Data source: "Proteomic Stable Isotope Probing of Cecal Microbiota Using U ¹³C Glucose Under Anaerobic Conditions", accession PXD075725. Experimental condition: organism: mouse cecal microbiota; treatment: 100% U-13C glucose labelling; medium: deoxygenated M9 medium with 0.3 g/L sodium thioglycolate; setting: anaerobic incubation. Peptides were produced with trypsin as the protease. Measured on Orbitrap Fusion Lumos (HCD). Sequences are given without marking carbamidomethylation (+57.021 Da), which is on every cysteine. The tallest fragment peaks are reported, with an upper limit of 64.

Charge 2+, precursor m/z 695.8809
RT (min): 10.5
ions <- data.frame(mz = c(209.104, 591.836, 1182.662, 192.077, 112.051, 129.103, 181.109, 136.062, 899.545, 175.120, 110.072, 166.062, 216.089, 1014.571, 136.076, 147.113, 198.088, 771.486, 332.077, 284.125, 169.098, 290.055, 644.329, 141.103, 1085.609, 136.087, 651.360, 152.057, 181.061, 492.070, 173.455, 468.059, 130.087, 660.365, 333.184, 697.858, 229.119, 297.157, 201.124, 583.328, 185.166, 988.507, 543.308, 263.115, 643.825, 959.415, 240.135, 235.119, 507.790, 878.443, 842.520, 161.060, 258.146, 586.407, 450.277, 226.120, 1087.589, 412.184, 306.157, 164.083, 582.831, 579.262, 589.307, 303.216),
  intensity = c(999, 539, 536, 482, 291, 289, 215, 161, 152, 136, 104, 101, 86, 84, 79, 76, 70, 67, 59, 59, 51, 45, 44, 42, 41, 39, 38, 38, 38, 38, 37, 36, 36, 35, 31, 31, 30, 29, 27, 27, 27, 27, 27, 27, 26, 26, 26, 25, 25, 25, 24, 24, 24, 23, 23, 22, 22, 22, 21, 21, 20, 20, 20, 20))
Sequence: AHPADGAGQGLIKR
Estimated confidence: high, 99%
Other contenders: none close
Modified residues: none; Precursor mass error: -0.3 ppm; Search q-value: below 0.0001
What each peak is:
110.072,imm. H
141.103,internal-PA-CO
169.098,internal-PA
175.120,y1
181.109,a2
209.104,b2
235.119,internal-HP
284.125,internal-PAD
303.216,y2
306.157,b3
412.184,internal-PADGA
450.277,y9++
507.790,y10++
543.308,y11++
582.831,y12-H2O++
583.328,y12-H2O++ isotope
586.407,y5
591.836,y12++
651.360,y13-H2O++
660.365,y13++
771.486,y7
842.520,y8
899.545,y9
1014.571,y10
1085.609,y11
1182.662,y12